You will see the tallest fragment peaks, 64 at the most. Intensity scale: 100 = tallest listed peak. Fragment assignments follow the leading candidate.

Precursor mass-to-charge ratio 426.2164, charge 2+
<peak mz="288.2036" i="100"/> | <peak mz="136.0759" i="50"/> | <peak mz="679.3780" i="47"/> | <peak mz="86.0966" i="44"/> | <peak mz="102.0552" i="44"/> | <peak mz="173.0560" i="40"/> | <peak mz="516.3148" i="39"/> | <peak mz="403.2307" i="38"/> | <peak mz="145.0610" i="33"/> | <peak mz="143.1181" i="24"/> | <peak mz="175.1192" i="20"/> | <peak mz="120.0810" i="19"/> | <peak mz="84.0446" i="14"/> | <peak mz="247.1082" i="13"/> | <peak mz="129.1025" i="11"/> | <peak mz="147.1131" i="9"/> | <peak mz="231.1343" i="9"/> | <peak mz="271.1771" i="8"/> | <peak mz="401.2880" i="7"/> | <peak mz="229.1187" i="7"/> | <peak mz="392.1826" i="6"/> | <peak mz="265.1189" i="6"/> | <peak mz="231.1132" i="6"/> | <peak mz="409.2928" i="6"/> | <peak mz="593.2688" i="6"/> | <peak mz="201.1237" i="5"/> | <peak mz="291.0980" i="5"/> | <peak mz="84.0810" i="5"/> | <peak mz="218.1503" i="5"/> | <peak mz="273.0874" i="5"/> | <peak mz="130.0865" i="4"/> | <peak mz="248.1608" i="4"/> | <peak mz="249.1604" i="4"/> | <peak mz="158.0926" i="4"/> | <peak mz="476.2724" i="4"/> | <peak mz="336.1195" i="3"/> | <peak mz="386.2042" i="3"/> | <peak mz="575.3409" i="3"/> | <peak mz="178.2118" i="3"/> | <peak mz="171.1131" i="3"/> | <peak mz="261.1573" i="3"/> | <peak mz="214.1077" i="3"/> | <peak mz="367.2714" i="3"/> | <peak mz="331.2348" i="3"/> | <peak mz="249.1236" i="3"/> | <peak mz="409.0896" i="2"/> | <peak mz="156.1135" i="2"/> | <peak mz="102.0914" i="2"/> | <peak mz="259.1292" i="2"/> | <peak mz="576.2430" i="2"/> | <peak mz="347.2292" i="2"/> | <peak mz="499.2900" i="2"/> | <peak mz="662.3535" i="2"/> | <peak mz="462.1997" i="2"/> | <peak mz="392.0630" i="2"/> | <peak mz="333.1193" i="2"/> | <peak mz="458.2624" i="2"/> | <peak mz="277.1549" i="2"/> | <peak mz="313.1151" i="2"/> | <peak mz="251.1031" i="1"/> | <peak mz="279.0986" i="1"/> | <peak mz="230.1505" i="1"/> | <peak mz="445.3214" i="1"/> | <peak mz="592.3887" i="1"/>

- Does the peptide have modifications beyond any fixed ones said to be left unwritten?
  Yes. Present: deamidation on N2.

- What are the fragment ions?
  y1 = 175.1192, y3 = 403.2307, y4 = 516.3148, y5 = 679.3780, b2 = 173.0560, b3 = 336.1195, y1-NH3 = 158.0926, y3-NH3 = 386.2042, y4-NH3 = 499.2900, y5-NH3 = 662.3535, a2 = 145.0610, int. VE-CO = 201.1237, int. VE = 229.1187, int. YL-CO = 249.1604, int. N[Deamidated]Y-CO = 251.1031, int. YL = 277.1549, int. N[Deamidated]Y = 279.0986, int. N[Deamidated]YL = 392.1826, immonium E-H2O = 84.0446, immonium L/I = 86.0966, immonium E = 102.0552, immonium Y = 136.0759

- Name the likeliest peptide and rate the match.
  1. GN[Deamidated]YLVER, 99%

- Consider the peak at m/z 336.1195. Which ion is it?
  m/z 336.1195 is due to b3, that is, the first 3 residues (GNY), charge 1+.

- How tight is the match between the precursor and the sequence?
  The error is -0.3 ppm relative to the theoretical m/z of 426.2165.

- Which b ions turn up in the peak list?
  b2 and b3.

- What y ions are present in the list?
  y1, y3, y4 and y5.